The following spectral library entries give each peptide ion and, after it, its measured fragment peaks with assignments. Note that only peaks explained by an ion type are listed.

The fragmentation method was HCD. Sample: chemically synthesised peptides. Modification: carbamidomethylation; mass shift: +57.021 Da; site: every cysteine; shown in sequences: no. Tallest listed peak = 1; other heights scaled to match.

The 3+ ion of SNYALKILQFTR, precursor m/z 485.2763
120.081,0.03 imm(F)
136.076,0.04 imm(Y)
174.087,0.04 a2
175.119,0.01 y1
185.056,0.07 b2-NH3
202.082,0.35 b2
235.108,0.01 int. YA
242.186,0.02 int. LK
267.146,0.02 y4-H2O 2+
276.166,0.01 y2
332.693,0.02 y5 2+
337.151,0.01 a3
348.118,0.02 b3-NH3
365.145,0.08 b3
418.252,0.06 y10 3+
419.155,0.06 b4-NH3
423.235,0.14 y3
426.305,0.01 int. ALKI
436.182,0.02 b4
453.282,0.12 y7 2+
456.268,0.02 y11 3+
456.602,0.02 y11 3+ M+1
479.273,0.08 precursor-H2O 3+
479.603,0.12 precursor-NH3 3+
501.312,0.02 y8-NH3 2+
507.786,0.01 b9-NH3 2+
509.824,0.35 y8 2+
532.240,0.02 b5-NH3
534.269,0.02 y4-NH3
536.828,0.01 y9-NH3 2+
545.342,0.51 y9 2+
551.293,0.19 y4
626.874,1.00 y10 2+
660.330,0.02 b6-NH3
664.377,0.07 y5
675.378,0.02 y11-NH3 2+
677.368,0.01 b6
683.892,0.04 y11 2+
773.419,0.07 b7-NH3
777.461,0.06 y6
790.447,0.03 b7
886.499,0.02 b8-NH3
905.549,0.01 y7
Confidence: almost certain, 99%

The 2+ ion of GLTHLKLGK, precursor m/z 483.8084
110.071,0.26 imm(H)
129.102,1.00 y1-H2O
130.086,0.24 y1-NH3
143.118,0.54 a2
147.113,0.31 y1
171.113,0.22 b2
186.124,0.10 y2-H2O
204.134,0.28 y2
211.117,0.05 int. TH-CO
221.103,0.04 int. TH-H2O
223.155,0.07 int. HL-CO
239.114,0.22 int. TH
242.185,0.09 int. LK
244.164,0.04 a3
251.150,0.16 int. HL
317.218,0.26 y3
348.232,0.19 y6 2+
352.197,0.14 int. LTH
355.270,0.04 int. LKL
379.244,0.05 int. HLK
381.224,0.10 a4
389.751,0.06 y7-H2O 2+
391.207,0.06 b4-H2O
398.754,0.18 y7 2+
409.219,0.14 b4
427.302,0.07 y4-H2O
445.313,0.20 y4
474.801,0.05 precursor-H2O 2+
480.291,0.04 int. THLK
494.310,0.11 a5
522.300,0.10 b5
558.397,0.30 y5
650.399,0.05 b6
695.459,0.11 y6
745.470,0.04 b7-H2O
763.475,0.05 b7
796.502,0.10 y7
Confidence: almost certain, 99%